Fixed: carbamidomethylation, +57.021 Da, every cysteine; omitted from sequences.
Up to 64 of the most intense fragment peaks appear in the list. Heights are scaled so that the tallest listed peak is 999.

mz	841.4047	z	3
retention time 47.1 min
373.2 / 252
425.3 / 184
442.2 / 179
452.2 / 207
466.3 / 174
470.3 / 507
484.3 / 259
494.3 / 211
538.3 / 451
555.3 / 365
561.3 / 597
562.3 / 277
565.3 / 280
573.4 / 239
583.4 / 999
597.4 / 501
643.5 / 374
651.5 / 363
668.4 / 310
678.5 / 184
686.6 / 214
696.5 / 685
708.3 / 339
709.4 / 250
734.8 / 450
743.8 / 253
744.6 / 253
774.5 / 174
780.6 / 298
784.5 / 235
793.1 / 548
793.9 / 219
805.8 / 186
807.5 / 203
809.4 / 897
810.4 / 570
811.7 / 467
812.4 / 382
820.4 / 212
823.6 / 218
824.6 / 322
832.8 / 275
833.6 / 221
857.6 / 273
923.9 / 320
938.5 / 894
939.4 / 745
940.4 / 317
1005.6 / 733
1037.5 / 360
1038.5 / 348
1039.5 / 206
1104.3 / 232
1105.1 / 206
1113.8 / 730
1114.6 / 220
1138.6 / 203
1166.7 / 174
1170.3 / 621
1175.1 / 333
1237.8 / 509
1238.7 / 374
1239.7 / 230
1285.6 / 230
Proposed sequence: AILSEYNHPLVTM[+15.9949]VETM[+15.9949]DEAAR
Certainty: fairly high, 90%
PTMs: oxidation on M13 and oxidation on M17; Backbone bonds with an ion: 8 of 21; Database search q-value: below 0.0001; Source protein: Succinate--CoA ligase [ADP-forming] subunit beta (sucC, U1FB21); Measured neutral mass: 2521.192 Da; Order taken from the database: A1-Y6, N7-L10, T12-M13, D18-R22
Fragment assignments: 561.3 y5 | 708.3 y6 | 809.4 y7 | 938.5 y8 | 1037.5 y9 | 1285.6 y11 | 643.5 y11++ | 923.9 y16++ | 1138.6 b10 | 1237.8 b11 | 743.8 b13++ | 793.1 b14++ | 857.6 b15++ or y15-H2O++ | 562.3 y5 iso1 | 810.4 y7 iso1 | 1238.7 b11 iso1

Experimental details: This sample is of Cutibacterium granulosum DSM 20700 origin. Digestion protease: trypsin. Which instrument and fragmentation? Orbitrap Fusion Lumos and CID. MS2 resolution: low (0.5 m/z tolerance).